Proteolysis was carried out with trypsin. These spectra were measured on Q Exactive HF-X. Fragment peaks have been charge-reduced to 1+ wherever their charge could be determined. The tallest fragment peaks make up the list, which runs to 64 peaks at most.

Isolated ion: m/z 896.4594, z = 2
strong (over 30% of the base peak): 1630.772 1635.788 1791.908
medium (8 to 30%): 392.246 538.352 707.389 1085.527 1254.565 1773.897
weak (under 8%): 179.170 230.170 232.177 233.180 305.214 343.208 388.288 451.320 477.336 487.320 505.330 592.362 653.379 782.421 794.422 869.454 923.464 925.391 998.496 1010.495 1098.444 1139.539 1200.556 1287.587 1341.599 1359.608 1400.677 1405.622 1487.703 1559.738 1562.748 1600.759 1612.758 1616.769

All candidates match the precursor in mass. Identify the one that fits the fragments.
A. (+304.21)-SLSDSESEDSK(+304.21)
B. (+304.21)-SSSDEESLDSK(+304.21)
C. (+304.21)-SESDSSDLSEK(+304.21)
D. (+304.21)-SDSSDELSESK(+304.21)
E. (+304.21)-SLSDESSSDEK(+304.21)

Best fit: A
How many b and y ions match? 20 for A, 8 for B, 4 for C, 7 for D and 14 for E.

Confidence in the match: confident, 99%
Matched peaks: tag ion at 305.214 | b1 at 392.246 | y1 at 451.320 | a2 at 477.336 | b2-H2O at 487.320 | b2 at 505.330 | y2 at 538.352 | b3 at 592.362 | y3 at 653.379 | b4 at 707.389 | y4 at 782.421 | b5 at 794.422 | y5 at 869.454 | b6 at 923.464 | y6 at 998.496 | b7 at 1010.495 | y7 at 1085.527 | b8 at 1139.539 | y8 at 1200.556 | b9 at 1254.565 | y9 at 1287.587 | b10 at 1341.599 | y10 at 1400.677 | precursor at 1791.908